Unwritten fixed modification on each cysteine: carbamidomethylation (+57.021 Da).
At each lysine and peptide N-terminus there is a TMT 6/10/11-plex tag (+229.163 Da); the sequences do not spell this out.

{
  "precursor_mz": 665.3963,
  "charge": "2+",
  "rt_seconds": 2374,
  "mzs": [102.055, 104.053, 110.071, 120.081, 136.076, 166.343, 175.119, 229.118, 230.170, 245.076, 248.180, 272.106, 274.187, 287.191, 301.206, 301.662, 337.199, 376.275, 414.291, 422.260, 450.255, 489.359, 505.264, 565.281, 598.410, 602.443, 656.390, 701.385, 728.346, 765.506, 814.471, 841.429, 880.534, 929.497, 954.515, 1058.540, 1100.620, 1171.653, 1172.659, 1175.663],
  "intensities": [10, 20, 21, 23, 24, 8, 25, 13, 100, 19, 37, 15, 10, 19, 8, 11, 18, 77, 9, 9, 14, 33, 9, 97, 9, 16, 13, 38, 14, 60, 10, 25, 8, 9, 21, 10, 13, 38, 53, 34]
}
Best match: GYDYLLK [near certain, 99%]
Modified residues: only the fixed ones | Elemental formula: C58[13C]8H102N10[15N]2O16 | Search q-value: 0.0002 | Neutral mass: 1328.778 Da
What each peak is: 136.076 immonium Y, 230.170 tag ion, 287.191 b1, 376.275 y1, 422.260 a2, 450.255 b2, 489.359 y2, 505.264 int(DYLL), 565.281 b3, 602.443 y3, 656.390 precursor-H2O++, 728.346 b4, 765.506 y4, 841.429 b5, 880.534 y5, 954.515 b6

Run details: This one is from Oceanidesulfovibrio marinus. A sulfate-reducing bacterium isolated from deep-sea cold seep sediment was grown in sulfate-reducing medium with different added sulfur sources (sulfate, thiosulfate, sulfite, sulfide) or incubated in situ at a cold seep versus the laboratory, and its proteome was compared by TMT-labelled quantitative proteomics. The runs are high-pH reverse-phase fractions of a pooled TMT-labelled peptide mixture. Recorded for this sample: run type: fraction series; strain: CS1; material: cells. The proteins had been digested by trypsin. The mass spectrometer used was Q Exactive Plus, with HCD as the fragmentation method.